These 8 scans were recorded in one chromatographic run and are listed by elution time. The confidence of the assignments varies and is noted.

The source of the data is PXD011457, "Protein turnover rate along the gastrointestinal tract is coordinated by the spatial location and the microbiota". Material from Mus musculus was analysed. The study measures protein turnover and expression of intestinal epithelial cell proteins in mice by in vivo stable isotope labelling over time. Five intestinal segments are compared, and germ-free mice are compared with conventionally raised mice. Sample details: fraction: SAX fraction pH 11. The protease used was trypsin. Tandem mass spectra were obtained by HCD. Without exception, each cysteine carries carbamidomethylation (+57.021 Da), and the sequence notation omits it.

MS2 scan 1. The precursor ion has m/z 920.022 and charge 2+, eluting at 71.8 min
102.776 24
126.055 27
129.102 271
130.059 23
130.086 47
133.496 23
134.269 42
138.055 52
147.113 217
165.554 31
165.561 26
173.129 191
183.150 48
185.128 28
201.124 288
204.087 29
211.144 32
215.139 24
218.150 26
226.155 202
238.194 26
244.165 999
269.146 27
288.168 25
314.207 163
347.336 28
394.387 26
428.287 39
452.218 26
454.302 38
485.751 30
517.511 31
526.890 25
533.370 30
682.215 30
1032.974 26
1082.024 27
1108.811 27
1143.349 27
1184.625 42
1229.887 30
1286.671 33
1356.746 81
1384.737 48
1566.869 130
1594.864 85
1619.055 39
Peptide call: TVIITQEQRDTVPIPK picked at isotope +1 (confidence 85%) or something else (confidence 15%)
Calculated monoisotopic mass: 1837.0309 Da
Share of listed intensity explained: 71%
Bond coverage: 6 of 15
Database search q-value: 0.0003
Species: Mus musculus
Order not shown by the fragments: T1-V2, I4-D10, T11-V12, P13-I14
Peaks accounted for: y1-H2O = 129.102, y1-NH3 = 130.086, y1 = 147.113, a2 = 173.129, internal PI-CO = 183.150, b2 = 201.124, internal PI = 211.144, internal IT = 215.139, y2-H2O = 226.155, y2 = 244.165, b3 = 314.207, y4 = 454.302, b10 = 1184.625, a12 = 1356.746, b12 = 1384.737

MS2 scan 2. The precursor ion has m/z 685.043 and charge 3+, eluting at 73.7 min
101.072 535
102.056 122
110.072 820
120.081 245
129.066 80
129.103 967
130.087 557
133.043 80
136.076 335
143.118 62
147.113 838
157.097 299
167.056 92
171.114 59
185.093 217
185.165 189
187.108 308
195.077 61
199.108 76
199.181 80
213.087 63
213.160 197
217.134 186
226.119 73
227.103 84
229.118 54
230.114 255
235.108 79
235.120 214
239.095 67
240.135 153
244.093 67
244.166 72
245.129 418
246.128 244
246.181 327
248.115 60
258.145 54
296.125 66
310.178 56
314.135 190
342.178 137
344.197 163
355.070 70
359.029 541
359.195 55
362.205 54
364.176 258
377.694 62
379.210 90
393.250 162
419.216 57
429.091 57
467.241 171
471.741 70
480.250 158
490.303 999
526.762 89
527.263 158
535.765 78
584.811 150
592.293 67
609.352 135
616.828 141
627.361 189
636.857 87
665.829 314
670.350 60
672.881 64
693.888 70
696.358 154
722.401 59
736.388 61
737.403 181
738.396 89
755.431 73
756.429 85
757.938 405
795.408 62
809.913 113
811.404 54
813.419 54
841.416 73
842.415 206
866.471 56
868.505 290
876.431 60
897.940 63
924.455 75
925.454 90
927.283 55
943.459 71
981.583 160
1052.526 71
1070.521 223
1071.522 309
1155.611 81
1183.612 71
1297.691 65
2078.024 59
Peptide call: SPEQRATATQLLQHPFVK picked at isotope +2 (confidence 99%)
Calculated monoisotopic mass: 2050.0960 Da
Share of listed intensity explained: 52%
Bond coverage: 11 of 17
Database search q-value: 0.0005
Species: Mus musculus
Order not shown by the fragments: S1-P2, Q4-A8, L12-Q13
Peaks accounted for: immonium Q = 101.072, immonium E = 102.056, immonium H = 110.072, immonium F = 120.081, y1-H2O = 129.103, y1-NH3 = 130.087, y1 = 147.113, a2 = 157.097, b2 = 185.093, y2 = 246.181, b3-H2O = 296.125, b3 = 314.135, internal PFV = 344.197, internal LQH = 379.210, y3 = 393.250, b9++ = 471.741, y4 = 490.303, b10-H2O++ = 526.762, b10-H2O++ 13C = 527.263, b10++ = 535.765, y5 = 627.361, y6-NH3 = 738.396, a8 = 813.419, b8 = 841.416, b8 13C = 842.415, y7 = 868.505, b9-H2O = 924.455, b9-H2O 13C = 925.454, y8 = 981.583, b10 = 1070.521, b10 13C = 1071.522, a11 = 1155.611, b11 = 1183.612

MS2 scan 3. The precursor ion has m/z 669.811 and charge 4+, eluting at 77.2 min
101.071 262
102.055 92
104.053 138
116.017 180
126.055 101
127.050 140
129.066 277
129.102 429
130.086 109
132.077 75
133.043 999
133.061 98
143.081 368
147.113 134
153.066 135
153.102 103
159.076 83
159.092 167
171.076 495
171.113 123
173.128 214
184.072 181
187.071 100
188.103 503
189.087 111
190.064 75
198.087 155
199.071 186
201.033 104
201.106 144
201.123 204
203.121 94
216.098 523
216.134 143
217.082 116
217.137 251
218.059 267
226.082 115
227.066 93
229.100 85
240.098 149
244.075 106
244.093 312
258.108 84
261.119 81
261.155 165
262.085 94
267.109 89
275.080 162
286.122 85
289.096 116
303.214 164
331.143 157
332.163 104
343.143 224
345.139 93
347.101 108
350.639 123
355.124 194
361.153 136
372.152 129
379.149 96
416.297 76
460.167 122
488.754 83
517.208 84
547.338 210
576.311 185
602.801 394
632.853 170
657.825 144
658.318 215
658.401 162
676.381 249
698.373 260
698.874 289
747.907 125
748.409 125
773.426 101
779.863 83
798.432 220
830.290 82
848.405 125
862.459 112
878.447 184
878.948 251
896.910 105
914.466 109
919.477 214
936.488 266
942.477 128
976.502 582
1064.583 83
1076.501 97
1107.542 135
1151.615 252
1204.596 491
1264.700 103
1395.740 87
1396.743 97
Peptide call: LGCGEGGCGACTVMISKYDRLQNK picked at isotope +2 (confidence 99%)
Calculated monoisotopic mass: 2673.2131 Da
Share of listed intensity explained: 40%
Bond coverage: 16 of 23
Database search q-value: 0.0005
Species: Mus musculus
Order not shown by the fragments: L1-G2, G4-E5, G6-C8, G9-A10, R20-Q22
Peaks accounted for: immonium Q = 101.071, immonium E = 102.055, immonium M = 104.053, y1-H2O = 129.102, y1-NH3 = 130.086, immonium C(cam) = 133.043, y1 = 147.113, b2-H2O = 153.102, b2 = 171.113, internal GEG-H2O = 226.082, internal GEG = 244.093, y2 = 261.155, internal GCG = 275.080, internal CGA = 289.096, b3 = 331.143, internal TVM = 332.163, internal CTV-H2O = 343.143, internal CGE = 347.101, internal CTV = 361.153, b5 = 517.208, y9++ = 576.311, y10++ = 632.853, y5 = 658.401, y11++ = 698.373, y11++ 13C = 698.874, y12++ = 747.907, y12++ 13C = 748.409, y6 = 773.426, y13++ = 798.432, b9-H2O = 830.290, y14++ = 878.447, y14++ 13C = 878.948, y7 = 936.488, y16++ = 942.477, y8 = 1064.583, y9 = 1151.615, y10 = 1264.700, y11 = 1395.740, y11 13C = 1396.743

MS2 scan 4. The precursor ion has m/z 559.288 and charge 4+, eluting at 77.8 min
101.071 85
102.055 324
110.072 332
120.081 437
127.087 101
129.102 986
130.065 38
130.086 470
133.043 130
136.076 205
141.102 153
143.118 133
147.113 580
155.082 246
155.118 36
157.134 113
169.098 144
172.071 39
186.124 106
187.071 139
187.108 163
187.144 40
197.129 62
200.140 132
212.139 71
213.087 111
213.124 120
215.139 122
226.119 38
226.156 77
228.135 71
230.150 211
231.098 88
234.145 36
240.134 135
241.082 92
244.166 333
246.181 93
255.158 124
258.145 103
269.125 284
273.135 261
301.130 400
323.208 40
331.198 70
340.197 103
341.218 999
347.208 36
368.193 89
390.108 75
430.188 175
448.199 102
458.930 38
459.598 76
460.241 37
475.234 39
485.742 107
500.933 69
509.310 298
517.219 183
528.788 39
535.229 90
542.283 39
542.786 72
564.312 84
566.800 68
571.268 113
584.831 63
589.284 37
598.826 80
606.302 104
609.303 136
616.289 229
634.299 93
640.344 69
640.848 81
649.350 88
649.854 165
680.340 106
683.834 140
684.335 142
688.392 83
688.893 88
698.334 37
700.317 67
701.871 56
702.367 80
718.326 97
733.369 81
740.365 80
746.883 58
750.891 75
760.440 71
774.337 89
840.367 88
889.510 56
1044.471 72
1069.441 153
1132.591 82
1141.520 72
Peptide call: HYFSVVPGN(deam)VGSSPRSSDLVK picked at isotope +1 (confidence 90%)
Calculated monoisotopic mass: 2232.1175 Da
Share of listed intensity explained: 38%
Bond coverage: 9 of 20
Species: Mus musculus
Order not shown by the fragments: H1-Y2, G8-V10, G11-L19
Peaks accounted for: immonium H = 110.072, immonium F = 120.081, y1-H2O = 129.102, y1-NH3 = 130.086, immonium Y = 136.076, y1 = 147.113, y2 = 246.181, a2 = 273.135, b2 = 301.130, b3-H2O = 430.188, b3 = 448.199, y15+++ = 500.933, b4-H2O = 517.219, b4 = 535.229, y11++ = 566.800, b11-NH3++ = 571.268, a5 = 606.302, b5-H2O = 616.289, b5 = 634.299, y14++ = 702.367, b6 = 733.369, y15++ = 750.891, y11 = 1132.591, b11-NH3 = 1141.520

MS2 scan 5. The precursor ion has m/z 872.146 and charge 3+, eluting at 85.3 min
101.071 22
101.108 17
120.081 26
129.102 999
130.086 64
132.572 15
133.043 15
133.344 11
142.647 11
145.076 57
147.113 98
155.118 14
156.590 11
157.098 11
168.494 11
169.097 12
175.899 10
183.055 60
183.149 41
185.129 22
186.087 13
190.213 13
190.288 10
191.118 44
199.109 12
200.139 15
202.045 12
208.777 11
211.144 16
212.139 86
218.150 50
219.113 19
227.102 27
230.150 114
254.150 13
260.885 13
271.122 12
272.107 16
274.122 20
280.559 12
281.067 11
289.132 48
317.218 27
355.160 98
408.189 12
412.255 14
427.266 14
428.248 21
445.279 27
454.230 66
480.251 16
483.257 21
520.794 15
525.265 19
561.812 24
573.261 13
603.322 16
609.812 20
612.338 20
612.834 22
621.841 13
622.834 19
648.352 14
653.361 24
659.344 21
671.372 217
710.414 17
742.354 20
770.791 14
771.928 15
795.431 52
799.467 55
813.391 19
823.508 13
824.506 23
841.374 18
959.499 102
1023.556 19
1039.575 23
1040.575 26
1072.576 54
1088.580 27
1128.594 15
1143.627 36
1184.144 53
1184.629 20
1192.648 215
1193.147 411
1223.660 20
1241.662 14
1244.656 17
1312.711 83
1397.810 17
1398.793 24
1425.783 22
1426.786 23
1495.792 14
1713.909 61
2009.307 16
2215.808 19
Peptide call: TKPLETRLISETTAICKPEQVAK picked at isotope +1 (confidence 60%) or TKPLETR(cit)LISETTAICKPEQVAK (confidence 15%) or something else (confidence 25%)
A deamidated peptide is hard to tell from a heavier isotope of the unmodified one.
Peaks accounted for, assuming the first: immonium Q = 101.071, immonium K = 101.108, y1-H2O = 129.102, y1-NH3 = 130.086, immonium C(cam) = 133.043, y1 = 147.113, y2-H2O = 200.139, b2-H2O = 212.139, y2 = 218.150, b2 = 230.150, y3 = 317.218, internal PEQ = 355.160, y4-H2O = 427.266, y4-NH3 = 428.248, y4 = 445.279, internal PEQV = 454.230, y8++ = 480.251, internal KPEQ = 483.257, internal PEQVA = 525.265, y11++ = 622.834, y6 = 671.372, internal PLETRL = 710.414, y21+++ = 795.431, y7 = 799.467, y8 = 959.499, y9 = 1072.576, y10 = 1143.627, y21-NH3++ = 1184.144, y21++ = 1192.648, y21++ 13C = 1193.147, y11 = 1244.656

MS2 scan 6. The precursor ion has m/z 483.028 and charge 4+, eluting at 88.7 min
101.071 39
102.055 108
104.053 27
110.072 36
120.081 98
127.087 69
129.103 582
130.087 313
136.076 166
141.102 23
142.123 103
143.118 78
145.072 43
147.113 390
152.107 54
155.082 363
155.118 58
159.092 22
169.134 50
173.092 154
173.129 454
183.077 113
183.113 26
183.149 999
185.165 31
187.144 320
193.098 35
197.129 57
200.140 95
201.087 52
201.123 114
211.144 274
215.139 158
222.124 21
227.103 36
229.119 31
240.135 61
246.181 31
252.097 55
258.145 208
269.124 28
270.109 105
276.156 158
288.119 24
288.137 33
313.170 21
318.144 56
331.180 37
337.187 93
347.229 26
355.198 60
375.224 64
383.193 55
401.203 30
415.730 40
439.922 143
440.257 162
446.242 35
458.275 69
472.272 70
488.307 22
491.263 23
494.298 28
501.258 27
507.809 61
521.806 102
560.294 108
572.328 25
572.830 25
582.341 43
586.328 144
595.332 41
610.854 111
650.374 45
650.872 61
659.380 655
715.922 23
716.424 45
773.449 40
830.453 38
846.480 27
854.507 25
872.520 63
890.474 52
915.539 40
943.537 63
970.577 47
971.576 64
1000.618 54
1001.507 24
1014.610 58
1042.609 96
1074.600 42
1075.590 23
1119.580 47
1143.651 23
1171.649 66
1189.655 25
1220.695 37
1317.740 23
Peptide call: EASLPLPGYKVREIVEK picked at isotope +1 (confidence 99%)
Calculated monoisotopic mass: 1927.0779 Da
Share of listed intensity explained: 42%
Bond coverage: 14 of 16
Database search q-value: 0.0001
Species: Mus musculus
Order not shown by the fragments: E1-A2, R12-E13
Peaks accounted for: a1 = 102.055, y1-H2O = 129.103, y1-NH3 = 130.087, immonium Y = 136.076, y1 = 147.113, a2 = 173.092, b2-H2O = 183.077, b2 = 201.087, y2-H2O = 258.145, b3-H2O = 270.109, y2 = 276.156, b3 = 288.119, internal PGY = 318.144, y3 = 375.224, b4-H2O = 383.193, b4 = 401.203, y11+++ = 439.922, y11+++ 13C = 440.257, internal PGYK = 446.242, y4 = 488.307, y9++ = 582.341, y10++ = 610.854, y11-H2O++ = 650.374, y11-NH3++ = 650.872, y11++ = 659.380, y12++ = 715.922, y12++ 13C = 716.424, y6 = 773.449, y7-H2O = 854.507, y7 = 872.520, y8 = 1000.618, y10 = 1220.695

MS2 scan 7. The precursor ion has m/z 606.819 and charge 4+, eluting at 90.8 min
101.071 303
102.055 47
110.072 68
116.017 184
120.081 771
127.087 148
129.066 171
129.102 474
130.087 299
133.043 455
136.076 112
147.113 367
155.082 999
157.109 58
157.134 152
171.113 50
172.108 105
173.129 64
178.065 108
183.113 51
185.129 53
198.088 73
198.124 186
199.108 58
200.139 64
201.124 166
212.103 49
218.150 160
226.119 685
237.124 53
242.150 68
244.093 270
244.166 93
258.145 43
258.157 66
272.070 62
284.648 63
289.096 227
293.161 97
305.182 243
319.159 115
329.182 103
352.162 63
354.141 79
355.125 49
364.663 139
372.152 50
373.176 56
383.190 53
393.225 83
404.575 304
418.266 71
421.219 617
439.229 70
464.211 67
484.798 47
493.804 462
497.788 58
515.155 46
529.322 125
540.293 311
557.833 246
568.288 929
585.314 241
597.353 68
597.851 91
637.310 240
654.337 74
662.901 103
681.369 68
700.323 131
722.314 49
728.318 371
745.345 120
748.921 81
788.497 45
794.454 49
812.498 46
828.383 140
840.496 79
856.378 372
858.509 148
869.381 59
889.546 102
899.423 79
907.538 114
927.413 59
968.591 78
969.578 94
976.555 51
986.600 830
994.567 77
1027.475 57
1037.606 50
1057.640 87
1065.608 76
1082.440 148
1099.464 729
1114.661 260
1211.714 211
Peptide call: RTYFCQAGDIPGAPTTRILSAK picked at isotope +1 (confidence 99%)
Calculated monoisotopic mass: 2422.2427 Da
Share of listed intensity explained: 78%
Bond coverage: 17 of 21
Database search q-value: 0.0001
Species: Mus musculus
Order not shown by the fragments: R1-T2, G8-D9, T16-I18
Peaks accounted for: immonium Q = 101.071, immonium F = 120.081, internal PG-CO = 127.087, internal AG = 129.066, y1-H2O = 129.102, y1-NH3 = 130.087, immonium C(cam) = 133.043, immonium Y = 136.076, y1 = 147.113, internal PG = 155.082, internal PT-CO = 171.113, internal PT = 199.108, y2-H2O = 200.139, y2-NH3 = 201.124, y2 = 218.150, internal PGA = 226.119, internal AGD = 244.093, b2 = 258.157, b4++ = 284.648, internal CQ = 289.096, y3 = 305.182, b5++ = 364.663, internal QAGD = 372.152, internal GDIP = 383.190, a3 = 393.225, y12+++ = 404.575, y4 = 418.266, b3 = 421.219, b7++ = 464.211, y9-H2O++ = 484.798, y9++ = 493.804, y10++ = 529.322, a4 = 540.293, y11++ = 557.833, b4 = 568.288, y12-H2O++ = 597.353, y12-NH3++ = 597.851, y13++ = 662.901, a5 = 700.323, b5 = 728.318, y15++ = 748.921, y7 = 788.497, a6 = 828.383, b6 = 856.378, y8 = 889.546, a7 = 899.423, b7 = 927.413, y9-H2O = 968.591, y9-NH3 = 969.578, y9 = 986.600, y10 = 1057.640, b9-NH3 = 1082.440, b9 = 1099.464, y11 = 1114.661, y12 = 1211.714

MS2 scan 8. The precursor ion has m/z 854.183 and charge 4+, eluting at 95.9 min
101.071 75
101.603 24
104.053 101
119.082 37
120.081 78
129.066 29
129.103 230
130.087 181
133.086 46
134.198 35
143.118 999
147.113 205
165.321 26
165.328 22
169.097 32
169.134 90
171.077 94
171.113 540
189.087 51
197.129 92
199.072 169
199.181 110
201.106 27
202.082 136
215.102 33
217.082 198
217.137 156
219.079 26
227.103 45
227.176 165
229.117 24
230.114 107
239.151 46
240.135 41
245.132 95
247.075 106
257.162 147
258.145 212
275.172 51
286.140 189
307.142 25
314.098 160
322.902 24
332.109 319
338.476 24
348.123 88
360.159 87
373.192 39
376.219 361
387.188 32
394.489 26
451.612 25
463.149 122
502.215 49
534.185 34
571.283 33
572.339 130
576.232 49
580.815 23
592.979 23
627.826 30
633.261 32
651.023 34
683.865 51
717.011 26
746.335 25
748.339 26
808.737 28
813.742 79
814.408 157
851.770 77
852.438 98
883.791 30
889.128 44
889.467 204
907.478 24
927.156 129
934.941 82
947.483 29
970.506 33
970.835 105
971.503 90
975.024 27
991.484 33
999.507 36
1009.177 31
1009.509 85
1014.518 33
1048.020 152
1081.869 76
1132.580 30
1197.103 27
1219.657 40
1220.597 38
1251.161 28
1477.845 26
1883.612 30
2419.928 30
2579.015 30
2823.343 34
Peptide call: AVDTDMIILPCLSRPARSDQATPESNPVTQK picked at isotope +3 (confidence 80%) or AVDTDMIILPCLSRPARSDQ(deam)ATPESNPVTQK picked at isotope +2 (confidence 10%) or something else (confidence 10%)
A deamidated peptide is hard to tell from a heavier isotope of the unmodified one.
Species: Mus musculus
Peaks accounted for, assuming the first: immonium Q = 101.071, immonium M = 104.053, y1-H2O = 129.103, y1-NH3 = 130.087, a2 = 143.118, y1 = 147.113, b2 = 171.113, y2-H2O = 257.162, a3 = 258.145, y2 = 275.172, b3 = 286.140, internal DTD-H2O = 314.098, internal DTD = 332.109, internal TDM = 348.123, internal DMI = 360.159, y3 = 376.219, b4 = 387.188, internal DTDM = 463.149, b5 = 502.215, y5 = 572.339, b6 = 633.261, b7 = 746.335, y22+++ = 813.742, y24+++ = 889.128, y24+++ 13C = 889.467, y26+++ = 970.506, y26+++ 13C = 970.835, y9 = 999.507, b19-NH3++ = 1048.020